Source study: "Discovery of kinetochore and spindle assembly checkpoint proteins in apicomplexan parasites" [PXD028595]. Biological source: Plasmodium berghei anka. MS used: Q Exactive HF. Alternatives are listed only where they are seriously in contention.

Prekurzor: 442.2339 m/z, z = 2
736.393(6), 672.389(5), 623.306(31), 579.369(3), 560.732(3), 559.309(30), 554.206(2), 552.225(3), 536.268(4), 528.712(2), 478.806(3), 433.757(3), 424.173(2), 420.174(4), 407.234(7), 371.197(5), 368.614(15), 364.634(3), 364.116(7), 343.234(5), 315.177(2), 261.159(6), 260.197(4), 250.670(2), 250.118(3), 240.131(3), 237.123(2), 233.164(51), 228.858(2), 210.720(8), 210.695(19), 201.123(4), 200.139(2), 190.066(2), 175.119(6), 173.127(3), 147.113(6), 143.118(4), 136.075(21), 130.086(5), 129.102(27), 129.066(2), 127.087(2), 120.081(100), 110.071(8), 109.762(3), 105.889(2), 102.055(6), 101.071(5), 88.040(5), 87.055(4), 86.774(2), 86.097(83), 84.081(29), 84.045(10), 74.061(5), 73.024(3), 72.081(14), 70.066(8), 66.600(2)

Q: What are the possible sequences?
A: FITDLKM[Oxidation]
How sure: 95%

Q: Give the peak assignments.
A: 120.081 -> imm(F) | 86.097 -> imm(L/I) | 233.164 -> a2 | 623.306 -> y5 | 559.309 -> y5-CH4SO | 84.081 -> imm(K-NH3) | 407.234 -> y3 | 261.159 -> b2 | 102.055 -> y1-CH4SO | 736.393 -> y6 | 343.234 -> y3-CH4SO | 672.389 -> y6-CH4SO | 88.040 -> imm(D) | 74.061 -> imm(T)

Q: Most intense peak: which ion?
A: Ion imm(F) is the peak at m/z 120.081: the immonium ion of phenylalanine.

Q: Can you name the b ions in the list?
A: b2.